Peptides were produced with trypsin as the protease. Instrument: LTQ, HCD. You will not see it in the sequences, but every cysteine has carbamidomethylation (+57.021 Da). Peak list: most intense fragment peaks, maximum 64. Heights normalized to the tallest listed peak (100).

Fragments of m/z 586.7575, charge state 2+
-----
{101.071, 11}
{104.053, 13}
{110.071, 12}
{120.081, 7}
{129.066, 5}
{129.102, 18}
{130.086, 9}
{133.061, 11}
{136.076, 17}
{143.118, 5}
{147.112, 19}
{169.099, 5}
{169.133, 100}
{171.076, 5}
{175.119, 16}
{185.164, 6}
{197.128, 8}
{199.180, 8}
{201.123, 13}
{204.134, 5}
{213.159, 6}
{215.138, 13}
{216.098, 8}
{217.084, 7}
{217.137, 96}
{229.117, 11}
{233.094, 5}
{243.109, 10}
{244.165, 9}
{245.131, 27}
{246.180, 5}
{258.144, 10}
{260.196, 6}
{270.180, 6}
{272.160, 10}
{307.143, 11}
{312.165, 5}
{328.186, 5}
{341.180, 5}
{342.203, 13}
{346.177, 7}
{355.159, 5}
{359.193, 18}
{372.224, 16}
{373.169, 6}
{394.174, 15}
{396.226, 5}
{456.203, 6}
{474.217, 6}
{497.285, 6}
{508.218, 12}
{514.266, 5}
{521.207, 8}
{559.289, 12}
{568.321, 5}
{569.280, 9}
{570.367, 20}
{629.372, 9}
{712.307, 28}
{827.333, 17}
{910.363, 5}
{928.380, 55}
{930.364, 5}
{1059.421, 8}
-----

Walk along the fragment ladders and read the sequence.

The precursor ion (m/z 586.7575, charge 2+) has a neutral mass of 1171.500 Da.

y series, read from the C-terminus, beginning at water plus a proton (19.018):
y1 147.112: +128.094 = K
y2 307.143: +160.031 = C(+57.02)
y3 394.174: +87.031 = S
y4 508.218: +114.044 = N
y6 712.307: +204.089 = a gap that fits F + G (order open)
y7 827.333: +115.026 = D
y8 928.380: +101.047 = T
y9 1059.421: +131.041 = M
MH+ exceeds the last y ion by 113.09, corresponding to L/I

The b series goes from the N-terminus, and its starting value is a proton (1.007):
b2 245.131: +244.124 = a gap that fits F + P, or L/I + M (order open)
b3 346.177: +101.046 = T

Sequence with mass gaps: LMTD<204.089>NSCK. L = Leu or Ile.

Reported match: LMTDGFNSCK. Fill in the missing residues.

204.089 Da is GF, whose residues add up to 204.090.
The whole peptide comes to 1171.500 Da, against 1171.500 measured.

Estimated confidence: secure, 99%
Identified fragments:
104.05  M immonium
120.08  F immonium
129.10  y1-H2O+
130.09  y1-NH3+
147.11  y1+
217.14  a2+
245.13  b2+
307.14  y2+
346.18  b3+
394.17  y3+
508.22  y4+
521.21  y9-H2O++
712.31  y6+
827.33  y7+
910.36  y8-H2O+
928.38  y8+
1059.42  y9+